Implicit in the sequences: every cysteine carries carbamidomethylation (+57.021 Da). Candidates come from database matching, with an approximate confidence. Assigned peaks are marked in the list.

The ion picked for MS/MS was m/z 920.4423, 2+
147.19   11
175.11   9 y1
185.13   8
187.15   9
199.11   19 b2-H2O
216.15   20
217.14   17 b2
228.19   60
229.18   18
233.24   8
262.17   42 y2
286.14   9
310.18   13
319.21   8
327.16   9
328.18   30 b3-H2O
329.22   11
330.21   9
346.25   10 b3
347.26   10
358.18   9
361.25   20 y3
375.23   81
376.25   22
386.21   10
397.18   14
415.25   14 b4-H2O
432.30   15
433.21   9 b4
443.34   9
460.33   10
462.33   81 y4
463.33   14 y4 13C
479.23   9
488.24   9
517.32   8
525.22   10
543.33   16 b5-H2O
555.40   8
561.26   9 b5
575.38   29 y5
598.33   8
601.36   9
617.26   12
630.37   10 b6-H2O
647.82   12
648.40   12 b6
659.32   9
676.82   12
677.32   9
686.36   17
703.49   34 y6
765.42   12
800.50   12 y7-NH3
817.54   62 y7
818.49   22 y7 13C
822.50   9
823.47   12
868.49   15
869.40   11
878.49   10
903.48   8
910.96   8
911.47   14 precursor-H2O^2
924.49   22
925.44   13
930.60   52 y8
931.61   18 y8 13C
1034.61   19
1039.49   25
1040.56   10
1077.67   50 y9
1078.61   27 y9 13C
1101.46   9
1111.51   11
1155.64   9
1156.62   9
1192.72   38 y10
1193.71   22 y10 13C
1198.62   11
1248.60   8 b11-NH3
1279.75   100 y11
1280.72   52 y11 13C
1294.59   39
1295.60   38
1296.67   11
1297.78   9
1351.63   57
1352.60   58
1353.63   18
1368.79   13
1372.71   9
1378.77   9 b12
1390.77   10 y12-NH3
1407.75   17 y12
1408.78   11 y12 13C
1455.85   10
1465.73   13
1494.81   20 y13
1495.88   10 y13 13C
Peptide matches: {"ESESQSDFLNQITVSR": "very high"}
Mods: none
Molecular formula: C76H122N22O31
Calculated monoisotopic mass: 1838.8646 Da
Mass error: +2.9 ppm
Bonds covered: 14 of 15
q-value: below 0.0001
Protein: RecA/RadA recombinase-like protein (Nmar_0087, A9A126)
Protein positions: 71-86
Organism: Nitrosopumilus maritimus

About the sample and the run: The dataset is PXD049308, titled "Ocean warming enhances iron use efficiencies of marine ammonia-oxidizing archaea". Species of origin: Nitrosopumilus maritimus SCM1. Experimental condition: strain: SCM1; material: whole cells; medium: trace metal clean medium with 1 mM ammonia. Protease: trypsin. The data come from Orbitrap Fusion. Fragment masses are of low resolution, good to about 0.5 m/z.